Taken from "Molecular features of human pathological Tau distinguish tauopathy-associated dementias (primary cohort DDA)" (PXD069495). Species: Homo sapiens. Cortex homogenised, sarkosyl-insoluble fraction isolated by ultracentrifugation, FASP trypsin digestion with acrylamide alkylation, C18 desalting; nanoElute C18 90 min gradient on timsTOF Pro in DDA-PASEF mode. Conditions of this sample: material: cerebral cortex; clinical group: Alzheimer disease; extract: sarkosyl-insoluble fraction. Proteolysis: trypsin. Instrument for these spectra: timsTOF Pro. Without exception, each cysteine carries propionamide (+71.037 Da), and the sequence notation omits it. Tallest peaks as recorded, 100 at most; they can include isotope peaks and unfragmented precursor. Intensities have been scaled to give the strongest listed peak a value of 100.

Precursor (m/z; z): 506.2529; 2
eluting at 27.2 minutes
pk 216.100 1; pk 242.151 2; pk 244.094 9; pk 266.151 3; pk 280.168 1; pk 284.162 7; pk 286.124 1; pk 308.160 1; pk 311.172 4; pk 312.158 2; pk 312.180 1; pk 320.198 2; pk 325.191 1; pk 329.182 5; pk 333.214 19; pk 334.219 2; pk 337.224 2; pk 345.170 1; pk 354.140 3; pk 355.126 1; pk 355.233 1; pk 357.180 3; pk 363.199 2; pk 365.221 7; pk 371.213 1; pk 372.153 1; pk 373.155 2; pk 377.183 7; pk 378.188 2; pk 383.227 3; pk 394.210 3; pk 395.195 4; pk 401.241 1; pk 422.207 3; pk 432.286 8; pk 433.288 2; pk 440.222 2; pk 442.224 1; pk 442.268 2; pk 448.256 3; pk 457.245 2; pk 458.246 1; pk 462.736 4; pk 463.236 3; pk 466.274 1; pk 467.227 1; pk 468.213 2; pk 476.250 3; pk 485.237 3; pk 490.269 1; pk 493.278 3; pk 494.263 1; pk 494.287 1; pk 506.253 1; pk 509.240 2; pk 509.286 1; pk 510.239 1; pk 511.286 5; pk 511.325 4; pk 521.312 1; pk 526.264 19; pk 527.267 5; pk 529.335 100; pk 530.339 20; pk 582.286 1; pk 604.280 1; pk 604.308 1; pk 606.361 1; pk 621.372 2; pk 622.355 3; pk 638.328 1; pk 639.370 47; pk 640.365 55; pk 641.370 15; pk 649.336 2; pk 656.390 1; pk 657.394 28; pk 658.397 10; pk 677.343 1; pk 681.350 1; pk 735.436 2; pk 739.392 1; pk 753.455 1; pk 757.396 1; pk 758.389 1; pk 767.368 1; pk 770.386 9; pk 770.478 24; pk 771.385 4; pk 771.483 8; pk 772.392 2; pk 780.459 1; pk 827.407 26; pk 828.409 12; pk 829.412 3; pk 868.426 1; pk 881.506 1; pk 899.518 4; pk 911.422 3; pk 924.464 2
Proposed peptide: SPGMIYSTR (99%)
PTMs: none
Monoisotopic mass: 1010.4855 Da
Precursor mass error: +5.7 ppm
Intensity explained: 18%
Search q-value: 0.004
Species: Homo sapiens
Neutral mass: 1010.491 Da
Termini: one end was not made by the enzyme
Order taken from the database: S7-R9
Identified fragments: {"363.20": "y3", "526.26": "y4", "770.39": "y6", "827.41": "y7", "924.46": "y8", "462.74": "y8++", "373.16": "b4", "509.24": "y4-NH3", "311.17": "y5-H2O++", "377.18": "y6-NH3++", "506.25": "precursor++", "463.24": "y8++ 13C", "527.27": "y4 13C", "771.39": "y6 13C", "772.39": "y6 13C2", "828.41": "y7 13C", "829.41": "y7 13C2"}